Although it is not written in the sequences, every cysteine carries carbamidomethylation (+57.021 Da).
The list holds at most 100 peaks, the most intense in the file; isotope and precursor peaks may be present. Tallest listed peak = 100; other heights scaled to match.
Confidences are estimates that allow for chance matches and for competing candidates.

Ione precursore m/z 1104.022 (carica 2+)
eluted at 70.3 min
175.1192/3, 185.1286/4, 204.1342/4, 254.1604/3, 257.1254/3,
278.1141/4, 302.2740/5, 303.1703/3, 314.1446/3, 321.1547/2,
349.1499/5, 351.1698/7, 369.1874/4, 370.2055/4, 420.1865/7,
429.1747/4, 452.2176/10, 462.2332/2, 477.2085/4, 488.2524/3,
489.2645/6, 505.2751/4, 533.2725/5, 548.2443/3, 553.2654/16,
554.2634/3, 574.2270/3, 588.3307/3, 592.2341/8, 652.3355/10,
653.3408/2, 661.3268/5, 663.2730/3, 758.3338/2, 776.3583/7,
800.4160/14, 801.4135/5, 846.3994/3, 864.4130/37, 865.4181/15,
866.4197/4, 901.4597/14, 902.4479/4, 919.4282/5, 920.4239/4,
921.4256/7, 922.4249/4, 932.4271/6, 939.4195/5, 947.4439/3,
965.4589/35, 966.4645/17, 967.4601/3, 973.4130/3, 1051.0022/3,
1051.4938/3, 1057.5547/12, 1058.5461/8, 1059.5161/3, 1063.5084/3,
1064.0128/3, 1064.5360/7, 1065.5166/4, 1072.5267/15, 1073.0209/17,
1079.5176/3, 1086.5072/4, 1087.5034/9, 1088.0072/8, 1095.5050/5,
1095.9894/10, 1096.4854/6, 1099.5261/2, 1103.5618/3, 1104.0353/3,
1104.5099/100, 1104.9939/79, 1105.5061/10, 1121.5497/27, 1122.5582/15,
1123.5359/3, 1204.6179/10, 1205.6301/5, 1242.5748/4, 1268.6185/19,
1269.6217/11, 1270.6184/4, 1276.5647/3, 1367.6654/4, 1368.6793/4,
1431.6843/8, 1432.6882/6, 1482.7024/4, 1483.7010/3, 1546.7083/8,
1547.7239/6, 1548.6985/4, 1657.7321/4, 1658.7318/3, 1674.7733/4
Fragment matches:
204.1342,y2 +GK
351.1698,y3 +M(+15.99)
452.2176,y4 +T
553.2654,y5 +T
652.3355,y6 +V
864.4130,y8 +PD
965.4589,y9 +T
1064.5360,y10 +V
1121.5497,y11 +G
1268.6185,y12 +F
1431.6843,y13 +Y
1546.7083,y14 +D
1674.7733,y15 +Q
185.1286,b2 +IA
462.2332,b5 +YGG
533.2725,b6 +A
661.3268,b7 +Q
776.3583,b8 +D
939.4195,b9 +Y
1242.5748,b12 +FGV
489.2645,y5-64
588.3307,y6-64
800.4160,y8-64
846.3994,y8-18
901.4597,y9-64
947.4439,y9-18
1057.5547,y11-64
1204.6179,y12-64
1482.7024,y14-64
1657.7321,y15-17
505.2751,a6
1095.5050,p-17^2
257.1254,internal GAQ
278.1141,internal YGG
314.1446,internal GGAQ
349.1499,internal AYGG
554.2634,y5 isotope
653.3408,y6 isotope
801.4135,y8-64 isotope
865.4181,y8 isotope
866.4197,y8 2nd isotope
966.4645,y9 isotope
967.4601,y9 2nd isotope
1122.5582,y11 isotope
1205.6301,y12-64 isotope
1269.6217,y12 isotope
1270.6184,y12 2nd isotope
1432.6882,y13 isotope
1483.7010,y14-64 isotope
1547.7239,y14 isotope
1658.7318,y15-17 isotope
Proposed sequence: IAYGGAQDYFGVTPDVTTM(+15.99)GK
Match confidence: secure
Close rivals: none close
PTMs: oxidation on M19 | Explained intensity: 51% | Cleavages seen: 15 of 20 | Organism: Ectocarpus siliculosus | Stretches of unproven order: I1-A2, Y3-G5, P14-D15, G20-K21

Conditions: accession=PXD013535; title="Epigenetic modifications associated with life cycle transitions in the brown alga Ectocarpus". Species: Ectocarpus siliculosus. Recorded for this sample: strain: Ec32; material: histones from isolated nuclei; extract: acid-extracted histones, SDS-PAGE gel band, protease digest. The digest was prepared with trypsin. Instrument = Q Exactive HF-X; fragmentation = HCD.